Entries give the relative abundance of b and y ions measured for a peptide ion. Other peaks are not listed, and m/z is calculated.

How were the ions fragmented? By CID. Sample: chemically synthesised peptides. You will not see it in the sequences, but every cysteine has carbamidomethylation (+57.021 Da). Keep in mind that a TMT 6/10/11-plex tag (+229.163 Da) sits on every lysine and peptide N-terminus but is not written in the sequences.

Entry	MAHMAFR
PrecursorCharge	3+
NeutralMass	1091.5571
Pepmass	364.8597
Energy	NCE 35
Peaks
  175.119 / 140 "y1"
  262.636 / 80 "y4²⁺"
  285.157 / 999 "b3²⁺"
  322.187 / 170 "y2"
  331.166 / 110 "y5²⁺"
  350.677 / 290 "b4²⁺"
  386.196 / 120 "b5²⁺"
  393.224 / 769 "y3"
  432.248 / 689 "b2"
  459.730 / 60 "b6²⁺"
  524.265 / 929 "y4"
  569.307 / 380 "b3"
$$$$

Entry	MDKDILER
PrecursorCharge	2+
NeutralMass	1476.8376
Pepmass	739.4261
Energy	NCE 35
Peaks
  361.211 / 30 "b1"
  417.246 / 30 "y3"
  474.765 / 220 "b4²⁺"
  476.238 / 290 "b2"
  501.811 / 579 "y6²⁺"
  530.330 / 949 "y4"
  531.307 / 260 "b5²⁺"
  559.324 / 100 "y7²⁺"
  587.849 / 170 "b6²⁺"
  645.357 / 90 "y5"
  652.370 / 350 "b7²⁺"
  833.496 / 50 "b3"
  948.522 / 999 "b4"
  1002.615 / 290 "y6"
  1061.607 / 60 "b5"
  1117.641 / 40 "y7"
  1174.691 / 50 "b6"
  1303.733 / 300 "b7"
$$$$

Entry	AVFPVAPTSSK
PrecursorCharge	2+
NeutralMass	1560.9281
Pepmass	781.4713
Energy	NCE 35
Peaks
  301.207 / 220 "b1"
  376.276 / 40 "y1"
  400.276 / 460 "b2"
  463.308 / 50 "y2"
  508.303 / 20 "y8²⁺"
  547.344 / 639 "b3"
  550.340 / 60 "y3"
  581.837 / 40 "y9²⁺"
  644.397 / 40 "b4"
  651.387 / 20 "y4"
  743.465 / 200 "b5"
  748.440 / 589 "y5"
  814.502 / 270 "b6"
  819.477 / 260 "y6"
  918.546 / 60 "y7"
  1012.603 / 20 "b8"
  1015.599 / 999 "y8"
  1099.635 / 10 "b9"
  1162.667 / 340 "y9"
  1186.667 / 10 "b10"
  1261.735 / 100 "y10"
$$$$

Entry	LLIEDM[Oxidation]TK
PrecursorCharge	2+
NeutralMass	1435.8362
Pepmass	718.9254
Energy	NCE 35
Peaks
  343.254 / 360 "b1"
  376.276 / 270 "y1"
  456.338 / 400 "b2"
  477.323 / 80 "y2"
  547.802 / 20 "y7²⁺"
  569.422 / 380 "b3"
  624.359 / 599 "y3"
  698.465 / 310 "b4"
  739.386 / 160 "y4"
  813.492 / 999 "b5"
  868.428 / 270 "y5"
  960.527 / 40 "b6"
  981.512 / 240 "y6"
  1061.575 / 100 "b7"
  1094.596 / 240 "y7"
$$$$